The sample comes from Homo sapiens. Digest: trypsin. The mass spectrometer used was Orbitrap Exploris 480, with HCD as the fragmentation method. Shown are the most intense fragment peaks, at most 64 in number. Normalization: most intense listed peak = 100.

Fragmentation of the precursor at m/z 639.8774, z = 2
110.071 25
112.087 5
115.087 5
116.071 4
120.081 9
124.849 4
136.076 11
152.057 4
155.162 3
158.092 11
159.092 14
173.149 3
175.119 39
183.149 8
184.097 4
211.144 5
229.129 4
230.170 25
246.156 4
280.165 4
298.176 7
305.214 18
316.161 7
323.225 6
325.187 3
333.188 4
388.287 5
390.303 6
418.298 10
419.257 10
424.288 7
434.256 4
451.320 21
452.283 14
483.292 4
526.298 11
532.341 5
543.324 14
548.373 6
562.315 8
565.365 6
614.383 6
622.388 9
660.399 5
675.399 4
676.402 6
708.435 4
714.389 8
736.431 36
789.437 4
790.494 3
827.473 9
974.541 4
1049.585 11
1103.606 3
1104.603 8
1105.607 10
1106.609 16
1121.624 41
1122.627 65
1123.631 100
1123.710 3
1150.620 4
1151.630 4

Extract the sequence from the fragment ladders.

A precursor at m/z 639.8774 with charge 2+ means a neutral mass of 1277.740 Da.

Beginning at water plus a proton (19.018), read the y ions from the C-terminus:
y1 175.119: +156.101 = R
y2 246.156: +71.037 = A
y3 333.188: +87.032 = S
y5 543.324: +210.136 = possibly L/I + P
y7 714.389: +171.065 = possibly G + N
y8 827.473: +113.084 = L/I
How far from the last y ion to MH+? 451.27 = F with the terminal +304.21

Take a proton (1.007) as the start and read the b series from the N-terminus:
b1 452.283: +451.276 = F with the terminal +304.21
b2 565.365: +113.082 = L/I
b3 622.388: +57.023 = G
b4 736.431: +114.043 = N

Partial sequence: (+304.21)-FLGN<210.136>SAR. Leu and Ile weigh the same, so both are written L.

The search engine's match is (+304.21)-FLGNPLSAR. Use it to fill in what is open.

Gap 210.136 -> PL (210.137)
The peptide's calculated mass is 1277.742 Da.

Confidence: 99%
Ions assigned: 175.119: y1, 736.431: b4, 305.214: whole tag, 452.283: b1, 543.324: y5, 158.092: y1-NH3, 526.298: y5-NH3, 827.473: y8, 120.081: immonium F, 622.388: b3, 714.389: y7, 424.288: a1, 316.161: y3-NH3, 298.176: int. PLS, 565.365: b2, 112.087: immonium R-NH3, 708.435: a4, 280.165: int. PLS-H2O, 333.188: y3, 246.156: y2, 229.129: y2-NH3, 325.187: int. NPL